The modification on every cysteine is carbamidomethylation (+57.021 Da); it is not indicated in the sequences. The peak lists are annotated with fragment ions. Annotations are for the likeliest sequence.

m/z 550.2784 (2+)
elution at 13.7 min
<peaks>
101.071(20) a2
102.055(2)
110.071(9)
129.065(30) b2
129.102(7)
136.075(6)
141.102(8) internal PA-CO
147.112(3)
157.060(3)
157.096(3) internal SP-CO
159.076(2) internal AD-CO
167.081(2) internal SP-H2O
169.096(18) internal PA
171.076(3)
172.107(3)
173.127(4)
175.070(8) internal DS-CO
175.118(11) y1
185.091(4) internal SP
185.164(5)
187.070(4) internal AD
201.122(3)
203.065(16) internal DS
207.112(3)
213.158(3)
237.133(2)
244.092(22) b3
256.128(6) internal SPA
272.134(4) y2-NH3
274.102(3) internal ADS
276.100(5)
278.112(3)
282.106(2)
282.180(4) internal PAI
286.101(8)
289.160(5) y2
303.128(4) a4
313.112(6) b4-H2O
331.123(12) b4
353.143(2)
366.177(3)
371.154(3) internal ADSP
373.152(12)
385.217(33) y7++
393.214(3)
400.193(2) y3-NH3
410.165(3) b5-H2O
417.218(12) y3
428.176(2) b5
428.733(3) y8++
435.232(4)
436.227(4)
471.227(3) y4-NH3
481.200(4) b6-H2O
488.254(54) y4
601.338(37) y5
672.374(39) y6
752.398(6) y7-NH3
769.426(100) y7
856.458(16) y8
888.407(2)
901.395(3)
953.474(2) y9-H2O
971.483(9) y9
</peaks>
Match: GADSPAIAQNR
Estimated confidence: firm
Elemental formula: C44H74N16O17 | Precursor mass error: +0.4 ppm | Explained intensity: 83% | Backbone bonds with an ion: 9 of 10 | Neutral mass: 1098.542 Da

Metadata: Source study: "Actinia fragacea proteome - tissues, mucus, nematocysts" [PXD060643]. Material from Actinia fragacea was analysed. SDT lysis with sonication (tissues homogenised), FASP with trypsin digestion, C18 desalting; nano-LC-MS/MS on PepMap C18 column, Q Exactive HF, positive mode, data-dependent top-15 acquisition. The enzyme used for digestion was trypsin. Mass spectrometer: Q Exactive HF.